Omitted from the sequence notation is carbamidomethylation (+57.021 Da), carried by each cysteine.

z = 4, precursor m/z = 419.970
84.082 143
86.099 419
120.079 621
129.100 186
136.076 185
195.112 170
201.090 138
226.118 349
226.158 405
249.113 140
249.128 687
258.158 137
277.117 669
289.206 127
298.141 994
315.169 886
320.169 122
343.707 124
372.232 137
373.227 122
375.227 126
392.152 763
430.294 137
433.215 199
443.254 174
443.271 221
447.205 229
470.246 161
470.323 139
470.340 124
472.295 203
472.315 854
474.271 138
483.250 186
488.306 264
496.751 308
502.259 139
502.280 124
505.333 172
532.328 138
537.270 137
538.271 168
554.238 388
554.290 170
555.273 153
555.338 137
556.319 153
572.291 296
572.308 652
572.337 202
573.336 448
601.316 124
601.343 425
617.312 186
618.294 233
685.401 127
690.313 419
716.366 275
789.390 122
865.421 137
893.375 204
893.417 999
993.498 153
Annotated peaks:
imm K-17	84.08
imm L/I	86.10
imm F	120.08
y2-17	201.09
internal PK	226.16
a2	249.13
b2	277.12
y3-17	298.14
y3	315.17
internal PKF	373.23
b3	392.15
y4	443.25
b7^2	447.21
b8^2	496.75
y5-18	554.29
y5-17	555.27
y5	572.31
internal PKFEV	601.34
y6	685.40
a7	865.42
b7	893.42
Sequence: FEDPKFEVIEKPQA
Match confidence: almost certain, 99%
Mods: none
Source protein: ATP synthase peripheral stalk subunit F6, mitochondrial (ATP5PF, P18859)
Protein positions: 95-108
Protein's organism: Homo sapiens
Order not shown by the fragments: F1-E2, P4-E7, P12-A14

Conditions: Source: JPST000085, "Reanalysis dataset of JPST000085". Sample organism: Homo sapiens. Conditions of this sample: strain: 585A1 induced pluripotent stem cell line; material: cells. Peptides were generated by digestion with trypsin. The instrument used was TripleTOF 5600.